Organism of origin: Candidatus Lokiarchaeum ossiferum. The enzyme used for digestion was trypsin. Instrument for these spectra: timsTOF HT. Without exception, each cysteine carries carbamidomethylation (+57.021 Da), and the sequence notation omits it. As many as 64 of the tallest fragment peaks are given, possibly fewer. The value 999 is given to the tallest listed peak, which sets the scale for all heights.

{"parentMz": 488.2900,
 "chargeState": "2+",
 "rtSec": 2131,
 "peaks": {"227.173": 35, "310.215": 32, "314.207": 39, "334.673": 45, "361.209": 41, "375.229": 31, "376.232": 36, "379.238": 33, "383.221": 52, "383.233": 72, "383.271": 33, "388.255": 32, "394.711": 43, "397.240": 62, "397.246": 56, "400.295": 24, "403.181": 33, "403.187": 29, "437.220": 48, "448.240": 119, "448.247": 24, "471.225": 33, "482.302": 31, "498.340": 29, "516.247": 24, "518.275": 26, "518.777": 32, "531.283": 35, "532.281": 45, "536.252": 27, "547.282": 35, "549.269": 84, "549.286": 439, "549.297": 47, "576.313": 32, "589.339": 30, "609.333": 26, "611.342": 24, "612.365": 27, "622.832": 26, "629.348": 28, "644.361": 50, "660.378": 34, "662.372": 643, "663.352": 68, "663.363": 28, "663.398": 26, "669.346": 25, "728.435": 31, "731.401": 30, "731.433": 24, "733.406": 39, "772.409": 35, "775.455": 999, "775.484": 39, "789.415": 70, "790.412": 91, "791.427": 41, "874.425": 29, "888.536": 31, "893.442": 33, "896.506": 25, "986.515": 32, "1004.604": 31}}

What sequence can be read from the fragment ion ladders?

Neutral precursor mass: 974.565 Da, from m/z 488.2900 at charge 2+.

For the y series, read from the C-terminus and start from water plus a proton (19.018):
y? 361.209: +342.191 = a gap, perhaps R + W
y? 448.240: +87.031 = S
y? 549.286: +101.046 = T
y? 662.372: +113.086 = L/I
y? 775.455: +113.083 = L/I
y? 888.536: +113.081 = L/I
From the last y ion to the intact peptide (MH+): 87.04 = S

So far the sequence reads SLLLTS{342.191}, with masses in place of the unread parts. Read L as L or I.

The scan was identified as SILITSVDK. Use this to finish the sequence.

The gap of 342.191 is VDK, calculated 342.190.
The peptide's calculated mass is 974.565 Da.

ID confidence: 99%
Identified fragments: 227.173 = internal IL, 314.207 = b3+, 361.209 = y3+, 403.181 = internal TSVD, 448.240 = y4+, 549.286 = y5+, 644.361 = y6-H2O+, 662.372 = y6+, 775.455 = y7+, 888.536 = y8+